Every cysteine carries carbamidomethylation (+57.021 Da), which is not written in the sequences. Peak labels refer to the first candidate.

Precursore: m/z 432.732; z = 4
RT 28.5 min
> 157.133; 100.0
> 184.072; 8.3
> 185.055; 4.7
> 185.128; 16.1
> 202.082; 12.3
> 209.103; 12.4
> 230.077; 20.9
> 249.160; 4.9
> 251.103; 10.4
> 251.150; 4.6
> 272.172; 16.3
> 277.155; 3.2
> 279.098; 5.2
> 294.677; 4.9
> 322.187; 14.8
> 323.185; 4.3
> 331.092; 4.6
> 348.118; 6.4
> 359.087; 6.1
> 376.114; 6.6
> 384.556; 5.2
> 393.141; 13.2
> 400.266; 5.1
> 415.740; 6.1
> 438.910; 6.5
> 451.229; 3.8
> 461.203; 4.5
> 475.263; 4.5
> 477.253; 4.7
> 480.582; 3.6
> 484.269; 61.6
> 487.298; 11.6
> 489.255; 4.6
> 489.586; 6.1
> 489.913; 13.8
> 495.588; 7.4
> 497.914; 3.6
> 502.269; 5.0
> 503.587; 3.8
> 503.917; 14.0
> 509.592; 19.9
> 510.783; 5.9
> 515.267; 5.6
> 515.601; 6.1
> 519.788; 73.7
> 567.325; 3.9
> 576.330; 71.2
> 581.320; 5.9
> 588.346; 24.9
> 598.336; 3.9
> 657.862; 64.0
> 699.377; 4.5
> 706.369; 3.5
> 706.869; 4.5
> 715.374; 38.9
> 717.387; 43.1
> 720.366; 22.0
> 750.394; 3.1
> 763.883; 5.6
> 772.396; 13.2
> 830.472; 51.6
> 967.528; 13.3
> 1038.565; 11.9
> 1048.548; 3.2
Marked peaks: 157.13 (a2+) | 519.79 (y9++) | 576.33 (y10++) | 657.86 (y11++) | 484.27 (y8++) | 830.47 (y7+) | 717.39 (y6+) | 715.37 (y12++) | 588.35 (y5+) | 720.37 (b13-NH3++) | 230.08 (internal ND) | 272.17 (y2+) | 185.13 (b2+) | 322.19 (internal LAH) | 967.53 (y8+) | 772.40 (y13++) | 393.14 (internal NDY) | 209.10 (internal AH) | 202.08 (internal ND-CO) | 1038.57 (y9+) | 487.30 (y4+) | 251.10 (internal DY-CO) | 438.91 (y11+++) | 515.60 (y13+++ isotope) | 415.74 (y7++) | 510.78 (y9-H2O++) | 763.88 (y13-NH3++) | 515.27 (y13+++) | 384.56 (y10+++) | 279.10 (internal DY) | 400.27 (y3+) | 294.68 (y5++) | 249.16 (internal YL-CO) | 477.25 (y12+++) | 251.15 (internal HL) | 475.26 (y8-H2O++) | 706.87 (y12-H2O++ isotope) | 699.38 (y6-H2O+) | 323.19 (y8+++) | 567.33 (y10-H2O++) | 451.23 (internal AHLE) | 706.37 (y12-H2O++) | 277.16 (internal YL)
Sequence: AINDYLAHLETSKPR - high, 99%
PTMs: none
Molecular formula: C76H122N22O24
Calculated monoisotopic mass: 1726.9002 Da
Bond coverage: 12 of 14
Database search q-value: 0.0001
Source protein: Uncharacterized protein (FEAC_09580, A0A0D8FVX7)
Species: Ferrimicrobium acidiphilum
Observed mass: 1726.899 Da
Stretches of unproven order: A1-I2, P14-R15

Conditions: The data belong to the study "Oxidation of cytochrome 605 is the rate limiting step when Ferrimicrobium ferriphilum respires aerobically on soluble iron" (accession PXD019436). The sample under study is from Ferrimicrobium acidiphilum DSM 19497. Sample details: run type: fraction series; strain: DSM 19497; material: cells; fraction: basic reverse phase fraction 11. The proteins were cleaved with trypsin. For these measurements the instrument was Orbitrap Fusion and fragmentation was done by HCD.